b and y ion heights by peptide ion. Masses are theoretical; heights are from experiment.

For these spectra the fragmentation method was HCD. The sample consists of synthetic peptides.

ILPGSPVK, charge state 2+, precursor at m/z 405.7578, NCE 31
697.42  3 = y7+
584.34  100 = y6+
487.29  15 = y5+
430.27  7 = y4+
343.23  19 = y3+
292.67  63 = y6++
227.18  14 = b2+
147.11  8 = y1+

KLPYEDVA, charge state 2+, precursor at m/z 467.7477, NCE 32
845.44  8 = b7+
746.37  100 = b6+
693.31  3 = y6+
631.34  9 = b5+
502.30  12 = b4+
433.19  2 = y4+
373.69  1 = b6++
339.24  4 = b3+
316.18  2 = b5++
242.19  12 = b2+
189.12  12 = y2+

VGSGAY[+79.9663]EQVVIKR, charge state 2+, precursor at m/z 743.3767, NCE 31
1386.68  6 = y12+
1329.66  5 = y11+
1242.62  14 = y10+
1185.60  15 = y9+
1183.54  4 = b11+
1114.57  46 = y8+
1070.46  9 = b10+
971.39  14 = b9+
872.32  13 = b8+
871.54  42 = y7+
744.26  5 = b7+
742.49  35 = y6+
693.84  100 = y12++
665.33  93 = y11++
656.32  31 = b12++
621.82  80 = y10++
615.22  7 = b6+
614.43  30 = y5+
593.30  27 = y9++
557.79  18 = y8++
515.37  62 = y4+
416.30  59 = y3+
372.19  7 = b5+
303.21  39 = y2+
301.15  3 = b4+
244.13  5 = b3+
175.12  34 = y1+
157.10  9 = b2+

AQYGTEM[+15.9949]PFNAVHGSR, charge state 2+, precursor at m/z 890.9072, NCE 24
1462.64  17 = b13+
1418.65  8 = y13+
1260.58  17 = y11+
1131.54  25 = y10+
984.50  100 = y9+
797.31  25 = b7+
791.36  75 = y14++
740.38  17 = y7+
709.83  25 = y13++
650.28  8 = b6+
626.34  17 = y6+
555.30  17 = y5+
456.23  58 = y4+
319.17  50 = y3+
200.10  33 = b2+

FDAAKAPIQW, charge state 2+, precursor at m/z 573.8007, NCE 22
999.53  8 = y9+
942.50  75 = b9+
884.50  38 = y8+
814.45  50 = b8+
813.46  16 = y7+
742.42  9 = y6+
614.33  9 = y5+
604.31  13 = b6+
543.29  12 = y4+
533.27  7 = b5+
471.76  32 = b9++
446.24  2 = y3+
407.73  4 = b8++
405.18  8 = b4+
351.18  3 = b7++
334.14  11 = b3+
333.16  14 = y2+
263.10  30 = b2+
205.10  100 = y1+

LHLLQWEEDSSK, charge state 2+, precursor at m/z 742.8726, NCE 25
1338.63  2 = b11+
1234.59  100 = y10+
1164.57  8 = b9+
1121.51  66 = y9+
1008.43  30 = y8+
880.37  31 = y7+
791.46  3 = b6+
694.29  10 = y6+
686.33  69 = y11++
605.38  18 = b5+
565.25  10 = y5+
477.32  21 = b4+
436.20  3 = y4+
364.23  58 = b3+
321.18  8 = y3+
251.15  95 = b2+
234.14  4 = y2+
147.11  8 = y1+

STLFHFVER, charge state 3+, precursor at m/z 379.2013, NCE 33
834.43  14 = y6+
687.36  39 = y5+
550.30  100 = y4+
474.26  4 = y7++
417.72  17 = y6++
403.23  33 = y3+
344.18  85 = y5++
304.16  9 = y2+
189.09  11 = b2+
175.12  27 = y1+

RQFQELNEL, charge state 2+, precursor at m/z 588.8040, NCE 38
1045.51  6 = b8+
916.46  30 = b7+
802.42  24 = b6+
689.34  100 = b5+
560.29  33 = b4+
523.26  2 = b8++
432.24  21 = b3+
375.19  1 = y3+
345.17  3 = b5++
285.17  12 = b2+
280.65  5 = b4++
261.14  1 = y2+
132.10  15 = y1+